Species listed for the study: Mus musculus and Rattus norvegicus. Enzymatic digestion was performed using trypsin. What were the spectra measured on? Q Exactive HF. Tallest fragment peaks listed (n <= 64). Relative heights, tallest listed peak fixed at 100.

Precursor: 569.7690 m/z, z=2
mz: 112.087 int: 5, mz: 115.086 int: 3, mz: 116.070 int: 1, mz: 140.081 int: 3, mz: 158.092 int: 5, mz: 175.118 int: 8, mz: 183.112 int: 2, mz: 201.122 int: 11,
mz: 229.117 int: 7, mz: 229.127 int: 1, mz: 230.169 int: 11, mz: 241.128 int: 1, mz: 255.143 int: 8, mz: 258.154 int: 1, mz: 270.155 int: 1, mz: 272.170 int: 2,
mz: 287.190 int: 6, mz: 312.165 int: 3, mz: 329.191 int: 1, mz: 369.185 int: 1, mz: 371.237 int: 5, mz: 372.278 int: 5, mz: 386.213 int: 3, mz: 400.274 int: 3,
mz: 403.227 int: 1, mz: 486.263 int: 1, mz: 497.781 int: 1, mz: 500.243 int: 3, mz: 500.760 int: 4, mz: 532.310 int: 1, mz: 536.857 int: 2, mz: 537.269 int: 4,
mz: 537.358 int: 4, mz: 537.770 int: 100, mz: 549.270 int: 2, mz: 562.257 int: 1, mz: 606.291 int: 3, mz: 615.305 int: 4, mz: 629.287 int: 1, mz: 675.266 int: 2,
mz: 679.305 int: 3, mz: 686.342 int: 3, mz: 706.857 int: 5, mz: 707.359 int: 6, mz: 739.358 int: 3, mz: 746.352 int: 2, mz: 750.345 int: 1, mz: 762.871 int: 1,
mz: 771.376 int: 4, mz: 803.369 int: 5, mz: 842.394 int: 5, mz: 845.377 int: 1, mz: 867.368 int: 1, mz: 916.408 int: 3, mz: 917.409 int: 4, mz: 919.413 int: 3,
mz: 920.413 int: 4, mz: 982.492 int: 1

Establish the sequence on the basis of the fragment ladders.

A precursor at m/z 569.7690 with charge 2+ means a neutral mass of 1137.523 Da.

y series, reading in from the C-terminus, initial value water plus a proton (19.018):
y1 175.118: +156.100 = R
y2 272.170: +97.052 = P
y3 329.191: +57.021 = G
y4 386.213: +57.022 = G
Last y -> MH+ (whole peptide): 752.32 = a gap that this step does not resolve

b series, read from the N-terminus, beginning at a proton (1.007):
b1 287.190: +286.183 = G with the terminal +229.16
b2 400.274: +113.084 = L/I
b3 549.270: +148.996 = C(+45.99)
b4 606.291: +57.021 = G
b 867.368: +261.077 = perhaps M(+15.99) + N (order unknown)
Delta (MH+ - H2O - last b): 253.15 = perhaps P + R (order unknown)

Between the cleavages of b 606.291 and y 386.213, by the precursor mass: 147.03 = M(+15.99)

Match: (+229.16)-GLC(+45.99)GM(+15.99)GGPR, calculated mass 1137.530 Da. Telling L from I takes more than these masses.

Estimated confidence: 0.99
Assignments:
immonium R-NH3: 112.087
y1-NH3: 158.092
y1: 175.118
intact tag: 230.169
y2-NH3: 255.143
y2: 272.170
b1: 287.190
y3-NH3: 312.165
y3: 329.191
y4-NH3: 369.185
a2: 372.278
y4: 386.213
b2: 400.274
prec-CH4SO++: 537.770
b3: 549.270
b4: 606.291
y7-CH4SO: 675.266
b6-CH4SO: 746.352
b7-CH4SO: 803.369
b7: 867.368